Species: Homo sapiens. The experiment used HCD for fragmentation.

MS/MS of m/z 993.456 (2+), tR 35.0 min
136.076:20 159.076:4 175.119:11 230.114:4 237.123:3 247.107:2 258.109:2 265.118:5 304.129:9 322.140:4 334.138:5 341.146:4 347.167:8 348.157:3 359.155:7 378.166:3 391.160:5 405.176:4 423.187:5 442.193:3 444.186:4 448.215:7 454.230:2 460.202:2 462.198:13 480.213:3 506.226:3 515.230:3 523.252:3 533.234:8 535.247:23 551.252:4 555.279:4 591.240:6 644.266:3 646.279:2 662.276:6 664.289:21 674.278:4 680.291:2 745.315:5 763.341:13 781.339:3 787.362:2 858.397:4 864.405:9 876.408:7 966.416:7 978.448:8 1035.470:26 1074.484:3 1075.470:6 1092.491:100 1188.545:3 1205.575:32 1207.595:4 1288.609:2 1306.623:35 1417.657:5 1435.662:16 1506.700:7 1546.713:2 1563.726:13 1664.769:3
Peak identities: 136.076 is immonium Y, 159.076 is b2, 175.119 is y1, 230.114 is int(TGA), 237.123 is int(YT-CO), 247.107 is int(YT-H2O), 258.109 is int(GAE), 265.118 is int(YT), 304.129 is b3-H2O, 322.140 is b3, 347.167 is y3, 359.155 is int(TGAE), 405.176 is b4-H2O, 423.187 is b4, 448.215 is y4, 462.198 is b5-H2O, 480.213 is b5, 533.234 is b6-H2O, 535.247 is y5, 646.279 is y6-H2O, 662.276 is b7-H2O, 664.289 is y6, 680.291 is b7, 781.339 is b8, 864.405 is y8, 876.408 is b9-H2O, 978.448 is y9, 1035.470 is y10, 1074.484 is y11-H2O, 1075.470 is y11-NH3, 1092.491 is y11, 1188.545 is y12-NH3, 1205.575 is y12, 1288.609 is y13-H2O, 1306.623 is y13, 1417.657 is y14-H2O, 1435.662 is y14, 1506.700 is y15, 1563.726 is y16, 1664.769 is y17
Suggested sequence: ASYTGAETLGGNTVESTGDR
Confidence: 0.99
Other possibilities: nothing close
Modified residues: none
Molecular formula: C80H128N24O35
Share of listed intensity explained: 82%
Cleavages seen: 16 of 19
Protein match: Tumor necrosis factor receptor superfamily member 27 (EDA2R, Q9HAV5)
Residues: 266-285
Organism: Homo sapiens
Residues the ladder does not order: A1-S2, T13-V14, G18-D19